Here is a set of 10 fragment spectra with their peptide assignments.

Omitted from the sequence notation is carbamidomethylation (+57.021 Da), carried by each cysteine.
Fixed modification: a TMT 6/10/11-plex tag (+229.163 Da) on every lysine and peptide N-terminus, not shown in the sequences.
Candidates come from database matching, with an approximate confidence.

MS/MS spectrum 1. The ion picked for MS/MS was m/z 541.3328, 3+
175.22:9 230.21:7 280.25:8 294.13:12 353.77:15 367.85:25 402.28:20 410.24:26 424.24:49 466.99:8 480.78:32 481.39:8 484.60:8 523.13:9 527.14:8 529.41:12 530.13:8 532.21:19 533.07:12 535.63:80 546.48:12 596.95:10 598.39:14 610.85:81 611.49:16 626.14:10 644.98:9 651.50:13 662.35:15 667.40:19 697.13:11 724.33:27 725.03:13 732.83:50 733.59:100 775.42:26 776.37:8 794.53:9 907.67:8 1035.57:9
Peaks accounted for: y1 at 175.22, b1^2+ at 294.13, b2^2+ at 367.85, y3 at 402.28, b3^2+ at 424.24, b4^2+ at 480.78, p-18^3+ at 535.63, b5^2+ at 546.48, b6^2+ at 610.85, y5 at 662.35, b7^2+ at 667.40, b8^2+ at 724.33, y6 at 775.42, y6 iso1 at 776.37, y8 at 1035.57
ID: KFILMEINR, near certain
Chemical formula: C69[13C]8H130N16[15N]2O17S
Precursor neutral mass: 1620.977 Da

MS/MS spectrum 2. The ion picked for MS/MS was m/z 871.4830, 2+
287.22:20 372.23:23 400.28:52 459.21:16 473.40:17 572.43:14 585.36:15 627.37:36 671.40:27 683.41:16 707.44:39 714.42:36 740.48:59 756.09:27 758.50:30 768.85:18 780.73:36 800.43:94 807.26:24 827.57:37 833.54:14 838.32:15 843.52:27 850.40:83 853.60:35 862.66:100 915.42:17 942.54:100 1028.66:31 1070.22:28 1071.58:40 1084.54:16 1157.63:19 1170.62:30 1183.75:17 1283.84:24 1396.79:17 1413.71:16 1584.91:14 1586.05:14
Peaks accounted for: y4 at 459.21, y5 at 572.43, b3 at 585.36, y6 at 671.40, y12^2+ at 707.44, b4 at 714.42, y7 at 800.43, b5 at 827.57, p-18^2+ at 862.66, y8 at 915.42, b6 at 942.54, y9 at 1028.66, b7 at 1071.58, y10 at 1157.63, b8 at 1170.62, b9 at 1283.84, y12-17 at 1396.79, y12 at 1413.71
ID: VQQEIDEVIGQVR, near certain
Chemical formula: C72[13C]4H129N20[15N]O25
Precursor neutral mass: 1740.951 Da

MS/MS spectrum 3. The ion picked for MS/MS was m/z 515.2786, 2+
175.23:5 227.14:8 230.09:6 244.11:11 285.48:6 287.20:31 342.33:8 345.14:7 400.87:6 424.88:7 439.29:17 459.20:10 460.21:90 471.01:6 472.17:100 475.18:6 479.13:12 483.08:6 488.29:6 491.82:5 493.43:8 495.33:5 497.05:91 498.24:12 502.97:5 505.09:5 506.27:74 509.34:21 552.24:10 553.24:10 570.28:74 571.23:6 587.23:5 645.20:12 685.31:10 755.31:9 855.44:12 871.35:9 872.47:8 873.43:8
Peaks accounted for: y1 at 175.23, b1 at 345.14, b2 at 460.21, p-18^2+ at 506.27, y5-18 at 552.24, y5-17 at 553.24, y5 at 570.28, b4 at 645.20, y6 at 685.31, b6 at 855.44
ID: DDQGPIR, very likely
Chemical formula: C40[13C]4H73N12[15N]O15
Protein's organism: Rattus norvegicus
Precursor neutral mass: 1028.543 Da

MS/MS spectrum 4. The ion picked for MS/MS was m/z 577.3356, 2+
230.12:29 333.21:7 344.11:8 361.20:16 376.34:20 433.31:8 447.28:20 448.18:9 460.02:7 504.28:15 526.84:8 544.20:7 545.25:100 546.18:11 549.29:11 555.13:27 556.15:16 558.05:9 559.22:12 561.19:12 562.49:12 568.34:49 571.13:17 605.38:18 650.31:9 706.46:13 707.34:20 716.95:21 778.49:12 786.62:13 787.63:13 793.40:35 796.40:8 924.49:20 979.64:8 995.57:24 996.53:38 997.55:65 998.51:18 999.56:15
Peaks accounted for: a1 at 333.21, b1 at 361.20, y1 at 376.34, y2 at 447.28, y3 at 504.28, b3 at 549.29, p-18^2+ at 568.34, y4 at 605.38, b4 at 650.31, y5 at 706.46, b5 at 707.34, b6 at 778.49, y6 at 793.40
ID: MSTTGAK, near certain
Chemical formula: C43[13C]8H90N10[15N]2O15S
Protein's organism: Rattus norvegicus
Precursor neutral mass: 1152.657 Da

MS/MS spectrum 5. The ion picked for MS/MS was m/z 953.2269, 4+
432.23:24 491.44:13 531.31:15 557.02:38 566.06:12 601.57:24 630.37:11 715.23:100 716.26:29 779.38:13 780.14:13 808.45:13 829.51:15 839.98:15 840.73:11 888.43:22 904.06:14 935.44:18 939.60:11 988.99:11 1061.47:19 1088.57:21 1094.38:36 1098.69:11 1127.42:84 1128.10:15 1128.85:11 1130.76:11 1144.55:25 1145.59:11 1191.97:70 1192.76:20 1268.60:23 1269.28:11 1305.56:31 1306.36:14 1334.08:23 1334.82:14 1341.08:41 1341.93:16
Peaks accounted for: y3 at 432.23, y4 at 531.31, y5 at 630.37, b7 at 829.51, y7 at 888.43, y19^2+ at 1098.69, y20^2+ at 1127.42, b10 at 1130.76, y10 at 1144.55, y10 iso1 at 1145.59, y21^2+ at 1191.97, y23^2+ at 1305.56, b24^2+ at 1334.08, y24^2+ at 1341.08
ID: ASGASILSTLANLEGEETFEATMLGQAEEVVQER, very likely
Chemical formula: C159[13C]4H266N41[15N]O60S
Protein's organism: Rattus norvegicus
Precursor neutral mass: 3808.878 Da

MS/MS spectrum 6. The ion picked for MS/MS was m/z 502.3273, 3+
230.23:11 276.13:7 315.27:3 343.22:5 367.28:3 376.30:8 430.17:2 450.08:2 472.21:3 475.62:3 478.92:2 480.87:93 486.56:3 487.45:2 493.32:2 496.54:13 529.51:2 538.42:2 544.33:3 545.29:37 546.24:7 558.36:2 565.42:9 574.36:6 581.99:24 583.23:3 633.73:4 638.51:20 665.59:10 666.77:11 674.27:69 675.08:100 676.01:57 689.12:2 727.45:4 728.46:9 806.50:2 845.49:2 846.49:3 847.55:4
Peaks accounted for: a1 at 315.27, b1 at 343.22, y2^2+ at 367.28, y1 at 376.30, y4^2+ at 480.87, p-18^3+ at 496.54, y5^2+ at 538.42, b3 at 545.29, b3 iso1 at 546.24, b6^2+ at 565.42, y6^2+ at 581.99, y3 at 846.49
ID: LSDNLKK, near certain
Chemical formula: C59[13C]12H124N13[15N]3O18
Protein's organism: Rattus norvegicus
Precursor neutral mass: 1503.960 Da

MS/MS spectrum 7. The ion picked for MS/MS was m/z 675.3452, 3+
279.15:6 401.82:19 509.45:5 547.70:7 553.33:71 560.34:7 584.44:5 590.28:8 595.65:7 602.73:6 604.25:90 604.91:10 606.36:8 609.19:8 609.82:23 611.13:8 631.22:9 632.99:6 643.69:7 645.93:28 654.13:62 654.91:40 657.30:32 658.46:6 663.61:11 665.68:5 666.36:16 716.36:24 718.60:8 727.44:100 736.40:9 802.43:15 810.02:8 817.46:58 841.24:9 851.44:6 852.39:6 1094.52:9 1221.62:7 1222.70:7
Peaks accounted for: b8^2+ at 547.70, y5 at 553.33, b9^2+ at 604.25, b4 at 631.22, y11^2+ at 632.99, b10-18^2+ at 645.93, y6 at 716.36, b11-18^2+ at 727.44, b11^2+ at 736.40, y7 at 817.46, b8 at 1094.52
ID: GQESEYGNITYPPALR, very likely
Chemical formula: C87[13C]4H139N22[15N]O29
Precursor neutral mass: 2023.014 Da

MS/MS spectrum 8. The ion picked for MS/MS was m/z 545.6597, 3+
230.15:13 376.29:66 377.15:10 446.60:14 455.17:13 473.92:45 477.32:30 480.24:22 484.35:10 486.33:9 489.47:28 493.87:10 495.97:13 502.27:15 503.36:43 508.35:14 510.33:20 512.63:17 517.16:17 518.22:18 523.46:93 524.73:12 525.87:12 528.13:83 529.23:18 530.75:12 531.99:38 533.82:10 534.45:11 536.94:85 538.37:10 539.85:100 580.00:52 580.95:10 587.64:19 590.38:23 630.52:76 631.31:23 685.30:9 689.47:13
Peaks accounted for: y1 at 376.29, y1 iso1 at 377.15, b6^2+ at 473.92, y2 at 477.32, y7^2+ at 486.33, b2 at 517.16, b7^2+ at 523.46, p-18^3+ at 539.85, b8^2+ at 580.00, y3 at 590.38, b9^2+ at 630.52, y4 at 689.47
ID: WTFNPAVLTK, near certain
Chemical formula: C73[13C]8H125N15[15N]2O18
Protein's organism: Rattus norvegicus
Precursor neutral mass: 1633.957 Da

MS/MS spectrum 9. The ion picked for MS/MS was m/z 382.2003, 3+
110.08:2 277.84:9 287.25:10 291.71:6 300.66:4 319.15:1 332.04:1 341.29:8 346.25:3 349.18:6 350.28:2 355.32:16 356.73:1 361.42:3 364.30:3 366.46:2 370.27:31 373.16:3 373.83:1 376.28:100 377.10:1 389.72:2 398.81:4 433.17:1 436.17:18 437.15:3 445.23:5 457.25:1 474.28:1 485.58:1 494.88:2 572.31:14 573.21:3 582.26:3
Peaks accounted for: imm(H) at 110.08, b4-18^2+ at 277.84, y5^2+ or b1 at 287.25, b5-18^2+ at 346.25, y3 at 349.18, y3 iso1 at 350.28, b5^2+ at 355.32, y7^2+ at 373.16, p-18^3+ at 376.28, b6-18^2+ at 389.72, b6^2+ at 398.81, y4 at 436.17, y4 iso1 at 437.15, b3 at 457.25, b4 at 572.31
ID: GLGDHSSSR, near certain
Chemical formula: C43[13C]4H78N15[15N]O17
Protein's organism: Rattus norvegicus
Precursor neutral mass: 1143.579 Da

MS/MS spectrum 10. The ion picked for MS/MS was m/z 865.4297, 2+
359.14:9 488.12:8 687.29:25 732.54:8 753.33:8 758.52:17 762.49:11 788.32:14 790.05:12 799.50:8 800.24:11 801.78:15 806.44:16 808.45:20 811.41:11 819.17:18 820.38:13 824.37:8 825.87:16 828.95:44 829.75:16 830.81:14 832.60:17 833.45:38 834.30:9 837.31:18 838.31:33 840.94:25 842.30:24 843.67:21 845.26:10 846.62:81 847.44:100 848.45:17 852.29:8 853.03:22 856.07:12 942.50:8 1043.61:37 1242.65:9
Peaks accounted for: b1 at 359.14, b2 at 488.12, b4 at 687.29, y7 at 788.32, b6-18 at 837.31, b6-17 at 838.31, b7 at 942.50, y10 at 1043.61, y12 at 1242.65
ID: EEAQPASPSSVQDR, very likely
Chemical formula: C68[13C]4H117N20[15N]O28
Protein's organism: Rattus norvegicus
Precursor neutral mass: 1728.845 Da

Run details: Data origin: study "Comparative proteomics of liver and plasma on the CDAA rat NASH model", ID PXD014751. The sample derives from Rattus norvegicus. Sample details: strain: Han Wistar (RjHan:WI); time: 12 weeks on diet; diet: CDAA and CSAA animals mixed in one TMT plex. Digested with trypsin. Fragmentation: CID; instrument: Orbitrap Fusion Lumos. The fragment scans are low resolution (about ±0.5 m/z).